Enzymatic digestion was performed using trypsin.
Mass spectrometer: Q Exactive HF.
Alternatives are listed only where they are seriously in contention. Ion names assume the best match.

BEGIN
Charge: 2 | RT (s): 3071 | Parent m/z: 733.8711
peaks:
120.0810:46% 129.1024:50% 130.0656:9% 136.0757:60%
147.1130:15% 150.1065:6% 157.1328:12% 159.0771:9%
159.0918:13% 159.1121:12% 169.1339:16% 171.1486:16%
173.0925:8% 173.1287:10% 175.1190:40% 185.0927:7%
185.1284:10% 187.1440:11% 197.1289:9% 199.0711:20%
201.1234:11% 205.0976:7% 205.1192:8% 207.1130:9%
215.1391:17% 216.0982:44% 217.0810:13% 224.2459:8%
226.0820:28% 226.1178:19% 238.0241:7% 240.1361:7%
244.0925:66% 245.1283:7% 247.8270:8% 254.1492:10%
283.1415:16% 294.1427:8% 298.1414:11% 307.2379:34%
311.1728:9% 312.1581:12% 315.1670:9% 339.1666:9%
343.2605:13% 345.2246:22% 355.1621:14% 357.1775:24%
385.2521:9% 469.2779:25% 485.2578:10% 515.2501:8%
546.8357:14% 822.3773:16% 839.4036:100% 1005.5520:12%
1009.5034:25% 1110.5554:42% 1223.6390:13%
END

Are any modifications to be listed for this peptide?
None.

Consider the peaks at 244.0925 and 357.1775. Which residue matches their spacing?
Subtraction gives 113.0850, which matches the residue mass of leucine or isoleucine (L/I) (113.0841).

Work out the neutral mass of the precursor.
The value is 1465.728 Da, the product of (m/z − 1.00728) and 2.

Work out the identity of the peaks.
120.0810 immonium F; 136.0757 immonium Y; 159.0771 TG internal; 175.1190 y1; 187.1440 IT-CO internal; 197.1289 IT-H2O internal; 215.1391 IT internal; 216.0982 a2; 226.0820 b2-H2O; 226.1178 PQ internal; 244.0925 b2; 339.1666 b3-H2O; 355.1621 PQE internal; 357.1775 b3; 515.2501 b5; 822.3773 y6-NH3; 839.4036 y6; 1009.5034 y8; 1110.5554 y9; 1223.6390 y10

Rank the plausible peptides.
NEITGIPQEFYR (90%)

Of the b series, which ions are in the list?
b2, b3 and b5.

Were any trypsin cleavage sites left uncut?
Missed cleavages: none.

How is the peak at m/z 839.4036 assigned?
m/z 839.4036: y6, the last 6 residues (PQEFYR), charge 1+.